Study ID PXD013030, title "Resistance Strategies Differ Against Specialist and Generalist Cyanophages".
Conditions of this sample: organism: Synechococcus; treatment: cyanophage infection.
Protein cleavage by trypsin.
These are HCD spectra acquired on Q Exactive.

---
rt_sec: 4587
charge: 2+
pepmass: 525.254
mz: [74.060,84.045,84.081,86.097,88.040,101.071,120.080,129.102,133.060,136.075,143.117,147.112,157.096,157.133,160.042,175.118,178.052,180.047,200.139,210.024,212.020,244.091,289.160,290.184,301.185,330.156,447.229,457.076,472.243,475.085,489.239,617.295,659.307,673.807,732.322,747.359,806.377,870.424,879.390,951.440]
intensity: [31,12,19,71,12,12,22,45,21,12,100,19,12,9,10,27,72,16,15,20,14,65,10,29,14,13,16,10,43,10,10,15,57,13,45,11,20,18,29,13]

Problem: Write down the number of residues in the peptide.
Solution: 8 residues.

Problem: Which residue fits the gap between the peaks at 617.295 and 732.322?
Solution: The separation is 115.027, consistent with aspartate (D) at residue mass 115.027.

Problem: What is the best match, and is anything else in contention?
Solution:
* (+57.02)-IFDQAENR (prob. 85%)

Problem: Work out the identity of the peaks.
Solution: 143.117 [a1]; 86.097 [immonium L/I]; 732.322 [y6]; 879.390 [y7]; 290.184 [a2]; 175.118 [y1]; 120.080 [immonium F]; 617.295 [y5]; 101.071 [immonium Q]; 88.040 [immonium D]; 84.045 [immonium E-H2O]; 289.160 [y2]; 489.239 [y4]

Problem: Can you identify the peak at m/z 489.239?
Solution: The peak at m/z 489.239 is y4: the last 4 residues (AENR), charge 1+.